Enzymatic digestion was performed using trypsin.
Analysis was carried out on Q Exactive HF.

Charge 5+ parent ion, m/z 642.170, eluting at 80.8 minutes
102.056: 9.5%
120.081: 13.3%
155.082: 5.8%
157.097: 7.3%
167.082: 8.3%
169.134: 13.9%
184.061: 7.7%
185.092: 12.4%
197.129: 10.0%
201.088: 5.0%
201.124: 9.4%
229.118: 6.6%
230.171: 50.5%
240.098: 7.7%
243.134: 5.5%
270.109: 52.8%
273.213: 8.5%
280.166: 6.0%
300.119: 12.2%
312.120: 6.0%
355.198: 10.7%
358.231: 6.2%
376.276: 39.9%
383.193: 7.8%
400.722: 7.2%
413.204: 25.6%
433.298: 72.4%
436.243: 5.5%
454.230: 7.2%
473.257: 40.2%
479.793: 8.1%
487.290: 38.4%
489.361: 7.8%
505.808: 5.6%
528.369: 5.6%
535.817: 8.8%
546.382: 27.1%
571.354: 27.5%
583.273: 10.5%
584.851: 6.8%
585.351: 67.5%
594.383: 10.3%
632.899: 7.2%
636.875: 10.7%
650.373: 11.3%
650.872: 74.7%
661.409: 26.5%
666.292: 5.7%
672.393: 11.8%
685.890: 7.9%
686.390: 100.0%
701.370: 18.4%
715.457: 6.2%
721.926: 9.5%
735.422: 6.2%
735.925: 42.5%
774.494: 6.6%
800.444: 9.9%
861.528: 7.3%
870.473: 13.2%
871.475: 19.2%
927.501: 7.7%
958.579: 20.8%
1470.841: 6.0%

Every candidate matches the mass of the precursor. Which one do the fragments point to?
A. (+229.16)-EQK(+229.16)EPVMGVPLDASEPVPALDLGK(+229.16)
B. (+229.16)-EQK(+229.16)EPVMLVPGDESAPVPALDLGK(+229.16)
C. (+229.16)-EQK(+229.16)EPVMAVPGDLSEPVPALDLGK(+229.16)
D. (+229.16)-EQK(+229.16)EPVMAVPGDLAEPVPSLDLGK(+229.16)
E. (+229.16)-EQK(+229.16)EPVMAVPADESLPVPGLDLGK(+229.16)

Candidate D.

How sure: secure, 99%
Fragment ions:
mz,ion
102.056,Imm-E
155.082,internal-PG
157.097,internal-PS-CO
167.082,internal-PS-H2O
169.134,internal-PV-CO
185.092,internal-PS
197.129,internal-PV
201.088,internal-AE
201.124,internal-SL
229.118,internal-DL
230.171,whole tag
270.109,internal-PGD
376.276,y1
383.193,internal-PGDL
413.204,internal-PSLD
433.298,y2
454.230,internal-PGDLA
479.793,y7++
487.290,b4++
528.369,y3-H2O
535.817,b5++
546.382,y3
583.273,internal-PGDLAE
585.351,b6++
650.872,b7++
661.409,y4
686.390,b8++
735.925,b9++
774.494,y5
861.528,y6
870.473,b12++
958.579,y7
1470.841,b9